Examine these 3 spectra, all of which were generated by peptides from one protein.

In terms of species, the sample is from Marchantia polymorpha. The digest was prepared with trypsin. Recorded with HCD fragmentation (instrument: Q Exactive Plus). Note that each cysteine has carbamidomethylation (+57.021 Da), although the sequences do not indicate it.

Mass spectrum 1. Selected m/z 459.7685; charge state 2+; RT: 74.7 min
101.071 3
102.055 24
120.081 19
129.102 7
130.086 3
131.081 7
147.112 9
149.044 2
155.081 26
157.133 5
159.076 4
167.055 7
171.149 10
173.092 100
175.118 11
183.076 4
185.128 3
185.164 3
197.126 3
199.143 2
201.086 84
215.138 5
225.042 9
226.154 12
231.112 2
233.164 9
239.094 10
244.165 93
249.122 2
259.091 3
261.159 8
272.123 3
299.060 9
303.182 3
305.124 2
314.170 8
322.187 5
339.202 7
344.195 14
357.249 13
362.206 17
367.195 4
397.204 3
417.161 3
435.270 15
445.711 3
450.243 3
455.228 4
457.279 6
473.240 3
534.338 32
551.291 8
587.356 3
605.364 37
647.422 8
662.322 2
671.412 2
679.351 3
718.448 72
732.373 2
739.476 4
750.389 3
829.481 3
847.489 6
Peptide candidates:
1. AELFTLPK, high, 99%
Peak identities: 102.055 (E immonium) | 120.081 (F immonium) | 129.102 (y1-H2O) | 130.086 (y1-NH3) | 147.112 (y1) | 173.092 (a2) | 183.076 (b2-H2O) | 197.126 (internal TL-H2O) | 201.086 (b2) | 215.138 (internal TL) | 226.154 (y2-H2O) | 231.112 (internal FT-H2O) | 233.164 (internal LF-CO) | 244.165 (y2) | 249.122 (internal FT) | 261.159 (internal LF) | 303.182 (y5++) | 314.170 (b3) | 344.195 (internal LFT-H2O) | 357.249 (y3) | 362.206 (internal LFT) | 587.356 (y5-H2O) | 605.364 (y5) | 718.448 (y6) | 829.481 (y7-H2O) | 847.489 (y7)

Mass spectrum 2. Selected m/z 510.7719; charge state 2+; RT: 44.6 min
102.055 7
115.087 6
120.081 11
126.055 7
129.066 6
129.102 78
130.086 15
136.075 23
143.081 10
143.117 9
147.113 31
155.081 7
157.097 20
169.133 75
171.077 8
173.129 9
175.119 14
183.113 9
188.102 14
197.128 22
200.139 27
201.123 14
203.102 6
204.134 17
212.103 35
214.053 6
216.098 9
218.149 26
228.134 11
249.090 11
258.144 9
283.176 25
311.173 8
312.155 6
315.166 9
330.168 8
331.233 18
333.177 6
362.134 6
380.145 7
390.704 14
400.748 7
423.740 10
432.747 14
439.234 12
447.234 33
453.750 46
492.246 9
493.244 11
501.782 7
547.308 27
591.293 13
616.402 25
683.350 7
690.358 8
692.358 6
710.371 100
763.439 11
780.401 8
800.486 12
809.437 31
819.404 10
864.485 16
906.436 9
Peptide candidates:
1. GGPVYSELAK, high, 99%
Peak identities: 102.055 (E immonium) | 129.102 (y1-H2O) | 130.086 (y1-NH3) | 136.075 (Y immonium) | 147.113 (y1) | 200.139 (y2-H2O) | 201.123 (y2-NH3) | 212.103 (b3) | 218.149 (y2) | 283.176 (a4) | 311.173 (b4) | 312.155 (internal SEL-H2O) | 330.168 (internal SEL) | 331.233 (y3) | 362.134 (internal YSE-H2O) | 380.145 (internal YSE) | 453.750 (y8++) | 547.308 (y5) | 692.358 (y6-H2O) | 710.371 (y6) | 809.437 (y7)
Likely co-fragmented peptide: GVTM[Oxidation]TALLAK (2+, m/z 510.79): 157.097 (b2) | 258.144 (b3) | 616.402 (y6) | 763.439 (y7) | 864.485 (y8)

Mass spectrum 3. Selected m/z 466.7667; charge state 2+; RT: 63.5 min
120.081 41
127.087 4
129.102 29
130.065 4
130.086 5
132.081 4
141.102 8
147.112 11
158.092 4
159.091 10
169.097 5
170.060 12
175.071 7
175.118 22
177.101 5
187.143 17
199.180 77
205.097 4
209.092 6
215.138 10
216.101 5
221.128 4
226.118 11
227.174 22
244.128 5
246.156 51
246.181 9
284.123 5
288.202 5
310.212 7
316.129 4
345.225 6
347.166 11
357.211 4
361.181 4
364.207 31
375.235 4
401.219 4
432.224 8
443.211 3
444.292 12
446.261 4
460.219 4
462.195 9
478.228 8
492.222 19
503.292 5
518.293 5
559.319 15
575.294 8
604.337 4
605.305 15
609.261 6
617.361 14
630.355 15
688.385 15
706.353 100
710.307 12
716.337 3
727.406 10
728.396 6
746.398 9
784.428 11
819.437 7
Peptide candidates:
1. LITIMDAR, high, 99%
Peak identities: 158.092 (y1-NH3) | 175.118 (y1) | 187.143 (internal IT-CO) | 199.180 (a2) | 215.138 (internal IT) | 227.174 (b2) | 246.156 (y2) | 310.212 (b3-H2O) | 361.181 (y3) | 401.219 (y7-H2O++) | 492.222 (y4) | 605.305 (y5) | 706.353 (y6) | 819.437 (y7)

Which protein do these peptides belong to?
FAD-binding PCMH-type domain-containing protein (MARPO_0013s0153, A0A2R6XIP6).

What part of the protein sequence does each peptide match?
LITIMDAR (320-327), GGPVYSELAK (328-337), AELFTLPK (1068-1075).

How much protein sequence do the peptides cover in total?
2%, that is 26 of 1449 residues.